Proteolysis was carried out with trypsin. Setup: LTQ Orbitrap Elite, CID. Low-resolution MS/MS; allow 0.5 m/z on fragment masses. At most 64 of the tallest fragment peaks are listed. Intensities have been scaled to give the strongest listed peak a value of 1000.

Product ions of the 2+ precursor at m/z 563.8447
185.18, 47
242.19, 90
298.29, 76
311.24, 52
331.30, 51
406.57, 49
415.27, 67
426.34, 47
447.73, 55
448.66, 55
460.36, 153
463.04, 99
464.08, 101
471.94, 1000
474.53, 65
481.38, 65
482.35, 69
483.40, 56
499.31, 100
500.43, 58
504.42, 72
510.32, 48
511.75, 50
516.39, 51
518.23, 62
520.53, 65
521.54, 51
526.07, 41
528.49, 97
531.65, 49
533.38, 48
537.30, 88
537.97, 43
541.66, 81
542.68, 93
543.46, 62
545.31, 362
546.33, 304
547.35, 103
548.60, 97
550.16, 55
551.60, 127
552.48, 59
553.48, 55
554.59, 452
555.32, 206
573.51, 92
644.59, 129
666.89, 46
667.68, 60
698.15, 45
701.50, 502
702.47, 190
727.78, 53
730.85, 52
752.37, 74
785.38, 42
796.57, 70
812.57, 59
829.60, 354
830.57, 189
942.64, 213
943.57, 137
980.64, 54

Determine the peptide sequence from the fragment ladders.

At charge 2+, a precursor m/z of 563.8447 gives a neutral mass of 1125.675 Da.

In the y series, reading runs from the C-terminus and begins at water plus a proton (19.018):
y? 331.30: +312.28 = perhaps R + R
y? 460.36: +129.06 = E
y? 573.51: +113.15 = L/I
y? 644.59: +71.08 = A
y? 701.50: +56.91 = G
y? 829.60: +128.10 = K/Q
y? 942.64: +113.04 = L/I
Delta mass, final y ion to intact peptide (MH+): 184.04 = possibly A + L/I, or P + S

Reading the b ions from the N-terminus, with a proton (1.007) as the start:
b2 185.18: +184.17 = possibly A + L/I, or P + S
b3 298.29: +113.11 = L/I
b4 426.34: +128.05 = K/Q
b5 483.40: +57.06 = G
b? 796.57: +313.17 = residues not identified by this step
b? 980.64: +184.07 = possibly A + L/I, or P + S
Subtracting water and the last b ion from MH+: 128.03 = K/Q

So far the sequence reads [184.17 Da]L(K/Q)GALE[184.07 Da](K/Q), with masses in place of the unread parts. Each L may be isoleucine.

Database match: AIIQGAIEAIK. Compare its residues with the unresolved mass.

- AI: calculated 184.121, observed 184.17
- AI: calculated 184.121, observed 184.07
Total: 1125.676 Da calculated, 1125.675 Da from the precursor.

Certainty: high, 99%
Fragment ions: {"b(2)": 185.18, "b(3)": 298.29, "y(3)": 331.30, "b(4)": 426.34, "y(4)": 460.36, "y(9)-H2O^2": 463.04, "y(9)^2": 471.94, "b(5)": 483.40, "y(10)^2": 528.49, "y(5)": 573.51, "y(6)": 644.59, "y(7)": 701.50, "y(7) M+1": 702.47, "b(8)": 796.57, "y(8)-NH3": 812.57, "y(8)": 829.60, "y(8) M+1": 830.57, "y(9)": 942.64, "y(9) M+1": 943.57, "b(10)": 980.64}